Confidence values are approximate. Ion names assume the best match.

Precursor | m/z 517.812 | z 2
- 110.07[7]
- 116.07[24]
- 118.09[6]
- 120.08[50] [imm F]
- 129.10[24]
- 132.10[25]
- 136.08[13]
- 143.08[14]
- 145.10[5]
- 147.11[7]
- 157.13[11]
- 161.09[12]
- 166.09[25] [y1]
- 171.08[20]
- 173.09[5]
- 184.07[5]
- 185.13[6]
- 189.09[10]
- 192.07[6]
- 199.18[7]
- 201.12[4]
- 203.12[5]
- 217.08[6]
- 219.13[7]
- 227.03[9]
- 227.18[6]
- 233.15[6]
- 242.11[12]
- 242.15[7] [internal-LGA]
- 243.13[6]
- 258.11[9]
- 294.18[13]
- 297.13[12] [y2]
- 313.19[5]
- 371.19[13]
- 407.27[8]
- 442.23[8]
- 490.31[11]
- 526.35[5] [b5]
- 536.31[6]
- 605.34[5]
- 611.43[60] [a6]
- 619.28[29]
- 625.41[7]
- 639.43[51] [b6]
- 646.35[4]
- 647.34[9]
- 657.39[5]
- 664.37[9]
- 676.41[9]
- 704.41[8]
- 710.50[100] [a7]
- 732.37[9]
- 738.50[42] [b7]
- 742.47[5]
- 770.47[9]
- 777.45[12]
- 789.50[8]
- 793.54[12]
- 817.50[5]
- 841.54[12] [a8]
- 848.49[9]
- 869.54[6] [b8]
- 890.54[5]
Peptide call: KRLGALVMF
Confidence: 0.99
Chemical formula: C48H83N13O10S | Calculated monoisotopic mass: 1033.6107 Da | Cleavages seen: 4 of 8 | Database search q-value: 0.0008 | Protein: Short-chain dehydrogenase/reductase 3 (DHRS3, O75911) | Protein positions: 4-12 | Species: Homo sapiens | Neutral mass: 1033.609 Da | Order not fixed by the main ion series: K1-A5

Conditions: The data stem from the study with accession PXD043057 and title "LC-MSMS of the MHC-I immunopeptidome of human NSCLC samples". The sample was prepared from Homo sapiens. Enzyme field: none; sample not digested. Mass spectrometer: orbitrap.